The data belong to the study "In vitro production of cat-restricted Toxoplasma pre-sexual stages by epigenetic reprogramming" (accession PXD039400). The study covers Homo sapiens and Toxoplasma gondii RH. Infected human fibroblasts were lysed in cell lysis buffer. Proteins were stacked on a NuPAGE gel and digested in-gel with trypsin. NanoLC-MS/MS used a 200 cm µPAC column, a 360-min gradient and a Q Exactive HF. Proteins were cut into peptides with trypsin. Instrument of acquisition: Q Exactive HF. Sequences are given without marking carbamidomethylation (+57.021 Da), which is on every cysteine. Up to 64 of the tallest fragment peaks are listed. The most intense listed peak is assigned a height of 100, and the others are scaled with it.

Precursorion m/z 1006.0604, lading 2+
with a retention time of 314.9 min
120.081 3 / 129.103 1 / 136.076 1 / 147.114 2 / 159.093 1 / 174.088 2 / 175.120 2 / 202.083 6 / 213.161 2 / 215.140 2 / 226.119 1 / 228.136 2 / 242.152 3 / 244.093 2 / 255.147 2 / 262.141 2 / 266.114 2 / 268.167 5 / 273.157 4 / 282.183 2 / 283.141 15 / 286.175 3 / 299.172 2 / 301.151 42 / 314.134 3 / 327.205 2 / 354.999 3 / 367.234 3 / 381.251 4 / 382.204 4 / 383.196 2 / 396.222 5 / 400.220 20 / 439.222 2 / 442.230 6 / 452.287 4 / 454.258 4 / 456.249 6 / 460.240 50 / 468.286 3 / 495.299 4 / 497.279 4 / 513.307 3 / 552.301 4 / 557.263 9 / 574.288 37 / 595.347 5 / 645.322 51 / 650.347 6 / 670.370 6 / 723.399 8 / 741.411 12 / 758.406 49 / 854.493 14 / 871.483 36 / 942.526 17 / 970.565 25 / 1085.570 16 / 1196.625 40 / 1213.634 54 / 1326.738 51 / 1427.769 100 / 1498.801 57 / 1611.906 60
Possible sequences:
1) NSVVLATLQDVLLANPTDK	very high, 99%
Molecular formula: C88H151N23O30; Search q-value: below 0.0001; Protein: PITH domain protein (BN1205_090800, A0A125YRS8); Location: 133-151; Neutral mass: 2010.106 Da; Order not fixed by the main ion series: N1-S2, P16-T17
Peak labels: y1-18 (129.10), y1 (147.11), a2 (174.09), b2 (202.08), internal VL (213.16), internal TL (215.14), internal LQ (242.15), internal QD (244.09), y2 (262.14), internal SVV-18 (268.17), a3 (273.16), b3-18 (283.14), internal SVV (286.18), internal LAN (299.17), b3 (301.15), internal PTD (314.13), b4-18 (382.20), b4-17 (383.20), b4 (400.22), y4-18 (442.23), internal LQDV (456.25), y4 (460.24), b5-18 (495.30), b5 (513.31), y5-17 (557.26), y5 (574.29), y6 (645.32), y7 (758.41), y8 (871.48), y9 (970.57), y10 (1085.57), y11-17 (1196.63), y11 (1213.63), y12 (1326.74), y13 (1427.77), y14 (1498.80), y15 (1611.91)